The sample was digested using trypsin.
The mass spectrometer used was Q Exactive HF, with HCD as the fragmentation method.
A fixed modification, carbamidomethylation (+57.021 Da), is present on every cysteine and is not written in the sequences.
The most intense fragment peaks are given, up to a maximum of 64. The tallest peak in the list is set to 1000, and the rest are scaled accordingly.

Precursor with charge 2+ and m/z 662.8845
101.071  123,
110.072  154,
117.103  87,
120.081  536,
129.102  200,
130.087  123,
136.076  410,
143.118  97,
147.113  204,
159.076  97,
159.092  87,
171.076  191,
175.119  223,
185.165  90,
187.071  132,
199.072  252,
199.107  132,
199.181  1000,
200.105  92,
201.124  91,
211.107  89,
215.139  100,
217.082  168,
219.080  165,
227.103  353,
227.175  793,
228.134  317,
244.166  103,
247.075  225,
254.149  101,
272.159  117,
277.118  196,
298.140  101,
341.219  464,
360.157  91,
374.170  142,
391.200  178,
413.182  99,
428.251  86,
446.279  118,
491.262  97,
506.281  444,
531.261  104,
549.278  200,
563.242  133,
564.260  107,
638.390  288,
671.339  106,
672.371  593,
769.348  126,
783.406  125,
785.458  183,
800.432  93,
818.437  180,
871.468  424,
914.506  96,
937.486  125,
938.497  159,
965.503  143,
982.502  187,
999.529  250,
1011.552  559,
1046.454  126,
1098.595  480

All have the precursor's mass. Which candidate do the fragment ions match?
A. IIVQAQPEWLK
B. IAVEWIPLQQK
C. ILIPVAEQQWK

Option A, IIVQAQPEWLK. Totals of matched b and y ions: 8 for A, 1 for B and 3 for C.

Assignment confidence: firm, 99%
Peak annotations:
| m/z | ion |
|---|---|
| 101.071 | immonium Q |
| 129.102 | y1-H2O |
| 130.087 | y1-NH3 |
| 147.113 | y1 |
| 159.092 | immonium W |
| 199.181 | a2 |
| 227.175 | b2 |
| 413.182 | int. PEW |
| 446.279 | y3 |
| 491.262 | y8-H2O++ |
| 672.371 | y5 |
| 783.406 | y6-NH3 |
| 800.432 | y6 |
| 871.468 | y7 |
| 982.502 | y8-NH3 |
| 999.529 | y8 |
| 1098.595 | y9 |
Probably mixed in: ESVPEFPLSPPK, 2+, precursor 663.85. Ions: b2 217.082, y2 244.166, y3 341.219, y4 428.251, y6 638.390, y7 785.458, y9 1011.552